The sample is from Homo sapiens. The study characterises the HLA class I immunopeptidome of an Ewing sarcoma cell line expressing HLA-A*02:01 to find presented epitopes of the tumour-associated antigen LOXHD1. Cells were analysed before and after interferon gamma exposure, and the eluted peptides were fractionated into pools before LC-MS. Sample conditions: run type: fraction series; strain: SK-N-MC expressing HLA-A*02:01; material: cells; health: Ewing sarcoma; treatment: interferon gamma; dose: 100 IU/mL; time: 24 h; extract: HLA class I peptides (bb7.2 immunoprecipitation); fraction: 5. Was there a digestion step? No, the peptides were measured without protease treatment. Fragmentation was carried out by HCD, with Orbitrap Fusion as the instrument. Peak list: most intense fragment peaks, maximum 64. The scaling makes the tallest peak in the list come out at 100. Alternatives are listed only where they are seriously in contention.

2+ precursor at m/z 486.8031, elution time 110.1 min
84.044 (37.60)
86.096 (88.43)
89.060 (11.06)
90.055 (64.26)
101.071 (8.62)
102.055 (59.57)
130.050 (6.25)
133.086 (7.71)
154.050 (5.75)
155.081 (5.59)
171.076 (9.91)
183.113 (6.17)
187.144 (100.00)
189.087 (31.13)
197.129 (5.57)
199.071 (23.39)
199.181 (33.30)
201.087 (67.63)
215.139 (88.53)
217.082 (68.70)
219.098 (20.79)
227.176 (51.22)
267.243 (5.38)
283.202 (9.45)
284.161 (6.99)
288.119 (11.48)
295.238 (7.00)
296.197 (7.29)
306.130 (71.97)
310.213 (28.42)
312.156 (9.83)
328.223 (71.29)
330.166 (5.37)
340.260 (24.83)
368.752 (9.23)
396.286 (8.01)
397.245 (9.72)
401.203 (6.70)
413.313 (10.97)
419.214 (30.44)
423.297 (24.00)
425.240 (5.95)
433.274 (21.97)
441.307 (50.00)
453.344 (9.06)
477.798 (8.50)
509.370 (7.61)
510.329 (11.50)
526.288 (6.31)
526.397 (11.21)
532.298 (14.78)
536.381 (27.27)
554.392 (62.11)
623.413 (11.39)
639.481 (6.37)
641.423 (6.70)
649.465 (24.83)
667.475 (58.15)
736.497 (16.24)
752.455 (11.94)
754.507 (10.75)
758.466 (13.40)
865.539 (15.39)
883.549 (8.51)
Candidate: TLLLLLSEA
Estimated confidence: 99%
Mods: none
Molecular formula: C45H81N9O14
Error: +1.4 ppm
Intensity explained: 87%
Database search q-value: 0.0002
Protein match: HLA class I histocompatibility antigen, alpha chain E (HLA-E, P13747)
Location: 5-13
Protein's organism: Homo sapiens
Observed mass: 971.592 Da
Stretches of unproven order: T1-L2
Matched peaks:
- 84.044: E-18 immonium
- 86.096: L/I immonium
- 90.055: y1
- 102.055: E immonium
- 187.144: a2
- 189.087: int SE-28
- 197.129: b2-18
- 199.071: int SE-18
- 199.181: int LL-28
- 201.087: y2-18
- 215.139: b2
- 217.082: int SE
- 219.098: y2
- 227.176: int LL
- 288.119: y3-18
- 306.130: y3
- 310.213: b3-18
- 312.156: int LSE-18
- 328.223: b3
- 330.166: int LSE
- 340.260: int LLL
- 401.203: y4-18
- 413.313: a4
- 419.214: y4
- 423.297: b4-18
- 441.307: b4
- 453.344: int LLLL
- 477.798: parent-18^2+
- 526.397: a5
- 532.298: y5
- 536.381: b5-18
- 554.392: b5
- 639.481: a6
- 649.465: b6-18
- 667.475: b6
- 736.497: b7-18
- 754.507: b7
- 758.466: y7
- 865.539: b8-18
- 883.549: b8